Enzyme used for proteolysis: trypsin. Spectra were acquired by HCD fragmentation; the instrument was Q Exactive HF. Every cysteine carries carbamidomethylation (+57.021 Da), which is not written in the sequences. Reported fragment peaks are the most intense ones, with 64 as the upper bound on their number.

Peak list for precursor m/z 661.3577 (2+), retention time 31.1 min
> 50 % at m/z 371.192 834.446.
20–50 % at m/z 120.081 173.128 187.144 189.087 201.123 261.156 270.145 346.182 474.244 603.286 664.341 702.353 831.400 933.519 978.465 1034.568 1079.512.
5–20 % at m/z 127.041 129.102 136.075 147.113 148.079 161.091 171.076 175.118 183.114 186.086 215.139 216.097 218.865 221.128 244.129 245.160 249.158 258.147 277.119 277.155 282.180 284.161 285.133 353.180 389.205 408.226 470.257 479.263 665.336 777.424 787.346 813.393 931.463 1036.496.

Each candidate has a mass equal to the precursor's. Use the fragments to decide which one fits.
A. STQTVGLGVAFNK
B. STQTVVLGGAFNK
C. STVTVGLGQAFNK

STVTVGLGQAFNK, labeled C. b and y ions that find a matching peak: 5 for A, 5 for B and 11 for C.

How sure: secure
Explained peaks:
834.446 y8
371.192 b4-H2O
664.341 y6
1034.568 y10
120.081 F immonium
201.123 internal-TV
270.145 b3-H2O
189.087 b2
261.156 y2
933.519 y9
173.128 internal-TV-CO
408.226 y3
479.263 y4
183.114 internal-TV-H2O
129.102 y1-H2O
186.086 internal-GQ
389.205 b4
777.424 y7
171.076 b2-H2O
161.091 a2
470.257 b5-H2O
244.129 y2-NH3
147.113 y1
258.147 internal-TVG